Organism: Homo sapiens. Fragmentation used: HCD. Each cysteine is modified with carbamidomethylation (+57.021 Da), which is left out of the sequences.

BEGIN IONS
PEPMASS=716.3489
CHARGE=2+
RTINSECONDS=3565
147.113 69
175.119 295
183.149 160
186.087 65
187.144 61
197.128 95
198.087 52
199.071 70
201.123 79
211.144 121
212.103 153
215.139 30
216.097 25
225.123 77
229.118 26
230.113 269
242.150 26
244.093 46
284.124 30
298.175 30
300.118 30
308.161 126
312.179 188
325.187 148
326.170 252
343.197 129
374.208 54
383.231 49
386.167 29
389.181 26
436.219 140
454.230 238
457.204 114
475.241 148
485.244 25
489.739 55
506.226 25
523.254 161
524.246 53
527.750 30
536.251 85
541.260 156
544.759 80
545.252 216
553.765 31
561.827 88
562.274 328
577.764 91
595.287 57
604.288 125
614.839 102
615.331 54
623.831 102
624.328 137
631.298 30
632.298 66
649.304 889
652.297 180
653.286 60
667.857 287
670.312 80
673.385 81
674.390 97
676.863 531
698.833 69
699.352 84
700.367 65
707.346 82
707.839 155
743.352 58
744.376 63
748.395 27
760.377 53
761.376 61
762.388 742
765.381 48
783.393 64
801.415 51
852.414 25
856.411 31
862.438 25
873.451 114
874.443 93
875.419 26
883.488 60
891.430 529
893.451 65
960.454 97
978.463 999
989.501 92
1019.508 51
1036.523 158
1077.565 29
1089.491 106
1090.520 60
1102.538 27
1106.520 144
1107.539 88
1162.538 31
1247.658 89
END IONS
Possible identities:
1. (pyro)-QLTQSELSSYHR [almost certain, 99%]
Modified residues: cyclisation to pyroglutamate on the N-terminus; Theoretical neutral mass: 1430.6790 Da; Error: +3.0 ppm; Backbone bonds with an ion: 10 of 11; Protein match: Tetratricopeptide repeat protein 9C (TTC9C, Q8N5M4); Location: 149-160; Taxon: Homo sapiens; Measured neutral mass: 1430.683 Da; Stretches of unproven order: Q1-L2
Interpreted peaks: y1 175.119, int LT-CO 187.144, a2 197.128, int QS-H2O 198.087, int LS 201.123, int TQ-H2O 212.103, int LT 215.139, int QS 216.097, b2 225.123, int TQ 230.113, a3 298.175, b3-H2O 308.161, y2 312.179, int LTQ-H2O 325.187, b3 326.170, int LTQ 343.197, b4-H2O 436.219, b4 454.230, y3 475.241, y8++ 489.739, b5-H2O 523.254, b5 541.260, y9-H2O++ 544.759, y4-NH3 545.252, y9++ 553.765, y4 562.274, y10-H2O++ 595.287, y10++ 604.288, y5-H2O 631.298, y5 649.304, b6-H2O 652.297, p-H2O++ 707.346, p-NH3++ 707.839, y6-H2O 744.376, y6 762.388, b7-H2O 765.381, b7 783.393, b8-H2O 852.414, y7 891.430, y8-H2O 960.454, y8 978.463, y9-NH3 1089.491, y9 1106.520